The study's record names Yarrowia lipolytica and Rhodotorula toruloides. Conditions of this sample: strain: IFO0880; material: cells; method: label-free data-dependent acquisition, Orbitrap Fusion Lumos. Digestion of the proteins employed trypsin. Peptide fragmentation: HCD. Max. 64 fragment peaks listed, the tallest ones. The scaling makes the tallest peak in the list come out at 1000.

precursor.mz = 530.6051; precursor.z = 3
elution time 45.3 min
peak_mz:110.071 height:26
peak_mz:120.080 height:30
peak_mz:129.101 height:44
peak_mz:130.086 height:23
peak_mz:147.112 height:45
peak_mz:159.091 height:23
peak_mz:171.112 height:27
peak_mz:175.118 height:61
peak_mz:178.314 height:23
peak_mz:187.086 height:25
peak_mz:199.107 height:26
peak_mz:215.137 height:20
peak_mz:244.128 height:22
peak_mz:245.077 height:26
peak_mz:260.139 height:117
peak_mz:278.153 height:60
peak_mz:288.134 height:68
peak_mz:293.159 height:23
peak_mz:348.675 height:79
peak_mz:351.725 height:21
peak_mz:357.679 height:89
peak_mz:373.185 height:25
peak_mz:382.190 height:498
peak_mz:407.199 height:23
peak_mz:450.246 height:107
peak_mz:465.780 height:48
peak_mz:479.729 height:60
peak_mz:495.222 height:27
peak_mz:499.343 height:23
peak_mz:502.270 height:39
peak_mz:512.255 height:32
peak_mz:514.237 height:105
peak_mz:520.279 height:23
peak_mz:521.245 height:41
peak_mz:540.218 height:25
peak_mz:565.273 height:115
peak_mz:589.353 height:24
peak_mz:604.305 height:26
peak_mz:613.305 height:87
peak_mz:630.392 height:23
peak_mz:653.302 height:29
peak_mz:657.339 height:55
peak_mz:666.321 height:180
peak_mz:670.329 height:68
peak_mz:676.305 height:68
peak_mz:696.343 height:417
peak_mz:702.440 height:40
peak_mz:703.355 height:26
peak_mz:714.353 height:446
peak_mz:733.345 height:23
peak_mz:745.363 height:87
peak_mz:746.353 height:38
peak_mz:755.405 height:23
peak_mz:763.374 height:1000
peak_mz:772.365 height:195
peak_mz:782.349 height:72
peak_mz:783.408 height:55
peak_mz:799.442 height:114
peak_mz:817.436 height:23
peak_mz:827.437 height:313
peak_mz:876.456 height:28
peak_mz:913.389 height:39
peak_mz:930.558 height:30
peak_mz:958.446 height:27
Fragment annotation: y6 (763.374); y6^2 (382.190); b6 (714.353); b6-18 (696.343); b7 (827.437); y5 (666.321); y4 (565.273); a7 (799.442); y3 (450.246); b4 (514.237); b6^2 (357.679); b5 (613.305); y6-18 (745.363); b6-18^2 (348.675); y1 (175.118); y6-17 (746.353); imm. F (120.080); y7 (876.456); internal-PT-28 (171.112); internal-PT (199.107); y6-18^2 (373.185); internal-TI (215.137)
Sequence: NRQDVTIPTDFQR
Assignment confidence: 0.99
Mods: none | Elemental formula: C67H108N22O23 | Theoretical neutral mass: 1588.7958 Da | Precursor error: -1.4 ppm | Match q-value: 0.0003 | Measured neutral mass: 1588.793 Da | Order not fixed by the main ion series: N1-D4, F11-Q12
Further peaks fit a co-eluting peptide: TWDHLEMK (2+), giving y1 (147.112); y2 (278.153); b2 (288.134); y3 (407.199); y4 (520.279); b4 (540.218); b5 (653.302); y5 (657.339); y6 (772.365); b6 (782.349); b7 (913.389); y7 (958.446)